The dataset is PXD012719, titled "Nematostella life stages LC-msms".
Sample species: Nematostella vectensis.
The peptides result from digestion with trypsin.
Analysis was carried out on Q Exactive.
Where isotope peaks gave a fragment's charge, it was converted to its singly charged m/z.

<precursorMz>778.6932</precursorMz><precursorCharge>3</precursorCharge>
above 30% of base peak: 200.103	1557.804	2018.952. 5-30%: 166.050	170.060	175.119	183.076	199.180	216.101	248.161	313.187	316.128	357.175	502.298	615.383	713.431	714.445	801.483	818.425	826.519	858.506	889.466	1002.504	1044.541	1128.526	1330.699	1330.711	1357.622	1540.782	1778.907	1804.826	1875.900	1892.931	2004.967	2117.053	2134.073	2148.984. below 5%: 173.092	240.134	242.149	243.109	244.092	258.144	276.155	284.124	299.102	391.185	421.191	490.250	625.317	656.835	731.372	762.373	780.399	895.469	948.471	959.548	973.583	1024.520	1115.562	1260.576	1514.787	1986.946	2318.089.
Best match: WEAGC[Carbamidomethyl]RPDGTDSIASQIVDEK, highly likely
Molecular formula: C97H152N28O37S; Theoretical neutral mass: 2333.0594 Da; Explained intensity: 12%; Bond coverage: 6 of 20; Taxon: Nematostella vectensis
Annotated peaks:
y2-H2O 258.144
y2 276.155
b2 316.128
y3 391.185
y4 490.250
y7 818.425
y8 889.466
y19 2018.952